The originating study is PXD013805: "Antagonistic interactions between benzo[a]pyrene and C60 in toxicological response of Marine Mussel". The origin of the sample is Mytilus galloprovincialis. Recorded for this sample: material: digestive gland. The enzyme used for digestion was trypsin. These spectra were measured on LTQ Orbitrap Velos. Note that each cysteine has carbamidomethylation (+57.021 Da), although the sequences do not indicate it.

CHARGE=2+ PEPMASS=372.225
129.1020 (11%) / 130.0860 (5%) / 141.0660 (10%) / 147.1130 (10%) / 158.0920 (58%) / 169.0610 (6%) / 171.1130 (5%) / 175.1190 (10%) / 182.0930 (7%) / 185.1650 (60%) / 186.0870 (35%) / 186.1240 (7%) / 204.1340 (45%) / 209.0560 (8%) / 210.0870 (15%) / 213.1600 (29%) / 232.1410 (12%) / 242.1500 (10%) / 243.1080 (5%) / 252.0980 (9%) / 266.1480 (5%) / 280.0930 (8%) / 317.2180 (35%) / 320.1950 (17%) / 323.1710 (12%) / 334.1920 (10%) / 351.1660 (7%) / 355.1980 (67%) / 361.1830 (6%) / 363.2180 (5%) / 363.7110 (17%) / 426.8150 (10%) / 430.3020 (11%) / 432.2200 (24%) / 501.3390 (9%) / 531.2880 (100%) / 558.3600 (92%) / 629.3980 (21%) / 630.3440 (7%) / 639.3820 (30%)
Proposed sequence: NAGAIIGK, probability 99%
Modifications: none | Formula: C32H58N10O10 | Calculated mass: 742.4337 Da | Cleavages seen: 7 of 7 | Residues whose order the peaks leave open: none
Identified fragments: {"558.3600": "y6", "158.0920": "a2", "204.1340": "y2", "317.2180": "y3", "186.0870": "b2", "629.3980": "y7", "363.7110": "prec-NH3++", "430.3020": "y4", "129.1020": "y1-H2O", "242.1500": "int GAI", "147.1130": "y1", "501.3390": "y5", "186.1240": "y2-H2O", "169.0610": "b2-NH3", "130.0860": "y1-NH3", "363.2180": "prec-H2O++", "243.1080": "b3", "171.1130": "int IG"}